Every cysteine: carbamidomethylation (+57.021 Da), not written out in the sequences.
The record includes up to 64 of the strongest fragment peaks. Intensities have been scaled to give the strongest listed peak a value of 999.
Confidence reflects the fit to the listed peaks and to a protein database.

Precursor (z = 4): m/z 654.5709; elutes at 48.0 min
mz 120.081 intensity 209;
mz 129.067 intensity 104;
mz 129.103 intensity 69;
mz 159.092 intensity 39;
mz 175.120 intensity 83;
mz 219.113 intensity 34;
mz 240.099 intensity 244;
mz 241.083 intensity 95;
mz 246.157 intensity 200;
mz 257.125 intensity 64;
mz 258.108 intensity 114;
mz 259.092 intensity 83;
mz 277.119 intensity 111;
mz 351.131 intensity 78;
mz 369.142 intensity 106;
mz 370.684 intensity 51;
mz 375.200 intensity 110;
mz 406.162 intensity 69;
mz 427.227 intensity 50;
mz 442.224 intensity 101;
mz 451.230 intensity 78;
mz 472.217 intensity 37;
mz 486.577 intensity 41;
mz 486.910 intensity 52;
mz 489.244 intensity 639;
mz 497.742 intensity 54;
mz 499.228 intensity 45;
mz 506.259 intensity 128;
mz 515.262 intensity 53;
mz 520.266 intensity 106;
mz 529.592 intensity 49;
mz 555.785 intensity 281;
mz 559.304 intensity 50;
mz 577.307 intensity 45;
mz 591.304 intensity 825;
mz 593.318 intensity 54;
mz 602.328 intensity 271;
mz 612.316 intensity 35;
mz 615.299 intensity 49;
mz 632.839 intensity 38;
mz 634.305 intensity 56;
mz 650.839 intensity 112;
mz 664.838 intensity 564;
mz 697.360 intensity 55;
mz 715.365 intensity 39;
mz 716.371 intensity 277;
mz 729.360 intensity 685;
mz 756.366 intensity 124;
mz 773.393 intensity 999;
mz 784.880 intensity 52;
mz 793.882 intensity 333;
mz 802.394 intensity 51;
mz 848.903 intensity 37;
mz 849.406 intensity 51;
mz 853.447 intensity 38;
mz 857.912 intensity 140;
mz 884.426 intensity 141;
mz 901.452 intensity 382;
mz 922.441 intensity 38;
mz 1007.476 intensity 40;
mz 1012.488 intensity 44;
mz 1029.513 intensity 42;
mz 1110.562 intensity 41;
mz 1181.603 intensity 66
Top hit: KPMVHM(ox)LWAAFEEQQGNINEAR
Probability correct: 85%
Lower-ranked matches: KPM(ox)VHMLWAAFEEQQGNINEAR (15%)
Modified residues: oxidation on M6
Calculated monoisotopic mass: 2614.2421 Da
Error: +4.7 ppm
Explained intensity: 88%
Source protein: Pre-mRNA-processing factor 39 (PRPF39, Q86UA1)
Residues: 420-441
Neutral mass: 2614.254 Da
Residues the ladder does not order: K1-M6
Ions assigned, assuming the first:
120.081	Imm-F
159.092	Imm-W
175.120	y1+
219.113	internal-AF
240.099	internal-EQ-H2O
241.083	internal-EE-H2O
246.157	y2+
257.125	internal-QQ
258.108	internal-EQ
259.092	internal-EE
277.119	internal-FE
370.684	b6++
375.200	y3+
406.162	internal-FEE
427.227	b7++
442.224	y8-H2O++
451.230	y8++
472.217	y4-NH3+
486.577	b12+++
486.910	b12+++ isotope
489.244	y4+
506.259	y9-H2O++
515.262	y9++
520.266	b8++
529.592	b13+++
555.785	b9++
591.304	b10++
602.328	y5+
664.838	b11++
716.371	y6+
729.360	b12++
756.366	y7-NH3+
773.393	y7+
784.880	b13-H2O++
793.882	b13++
848.903	b14-H2O++
849.406	b14-H2O++ isotope
853.447	b7+
857.912	b14++
884.426	y8-NH3+
901.452	y8+
1007.476	b17++
1012.488	y9-NH3+
1029.513	y9+
1110.562	b9+
1181.603	b10+

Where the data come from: This sample is of Homo sapiens origin. Proteolysis: trypsin. Fragmentation was carried out by HCD.